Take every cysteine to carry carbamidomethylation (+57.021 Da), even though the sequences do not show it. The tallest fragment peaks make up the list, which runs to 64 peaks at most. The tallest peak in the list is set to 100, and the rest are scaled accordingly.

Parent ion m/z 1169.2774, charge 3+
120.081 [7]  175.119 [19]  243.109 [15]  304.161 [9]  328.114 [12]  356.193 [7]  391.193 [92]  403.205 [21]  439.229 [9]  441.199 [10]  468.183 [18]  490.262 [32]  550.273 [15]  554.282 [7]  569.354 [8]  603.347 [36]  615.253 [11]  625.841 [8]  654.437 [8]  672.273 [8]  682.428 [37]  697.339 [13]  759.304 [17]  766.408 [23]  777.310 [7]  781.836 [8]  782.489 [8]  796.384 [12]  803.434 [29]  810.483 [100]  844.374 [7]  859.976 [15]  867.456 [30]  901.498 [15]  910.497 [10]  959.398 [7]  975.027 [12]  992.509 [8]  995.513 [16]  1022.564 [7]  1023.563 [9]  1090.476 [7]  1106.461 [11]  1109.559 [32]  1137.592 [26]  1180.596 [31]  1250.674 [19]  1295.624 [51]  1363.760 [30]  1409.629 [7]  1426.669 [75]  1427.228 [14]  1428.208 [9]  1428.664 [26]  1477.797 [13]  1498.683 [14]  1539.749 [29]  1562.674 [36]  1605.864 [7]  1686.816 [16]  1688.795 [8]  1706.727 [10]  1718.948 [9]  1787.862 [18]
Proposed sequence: RLEGLIQPDDLINQLTFIMDANQTYLVSER
P(correct): 99%
PTMs: none
Elemental formula: C154H249N41O50S
Monoisotopic mass: 3504.7923 Da
Precursor error: +5.2 ppm
Explained intensity: 76%
Bonds covered: 23 of 29
Explained peaks: 810.483 -> b7+, 391.193 -> y3+, 1426.669 -> y12+, 1295.624 -> y11+, 682.428 -> b6+, 603.347 -> y5+, 1109.559 -> y9+, 490.262 -> y4+, 1180.596 -> y10+, 867.456 -> y7+, 1363.760 -> b12+, 803.434 -> b14++, 1539.749 -> y13+, 1137.592 -> b10+, 766.408 -> y6+, 1250.674 -> b11+, 175.119 -> y1+, 1787.862 -> y15+, 1686.816 -> y14+, 995.513 -> y8+, 901.498 -> b16-H2O++, 243.109 -> int(NQ), 859.976 -> b15++, 1477.797 -> b13+, 975.027 -> b17-H2O++, 328.114 -> int(PDD), 441.199 -> int(PDDL), 910.497 -> b16++, 304.161 -> y2+, 1023.563 -> b9+ 13C, 1718.948 -> b15+, 439.229 -> b4-NH3+, 625.841 -> b11++, 782.489 -> a7+, 1605.864 -> b14+, 554.282 -> int(PDDLI), 1409.629 -> y12-NH3+, 1022.564 -> b9+, 120.081 -> imm. F, 356.193 -> int(INQ)

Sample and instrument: This sample is of Homo sapiens origin. Dissociation method: HCD.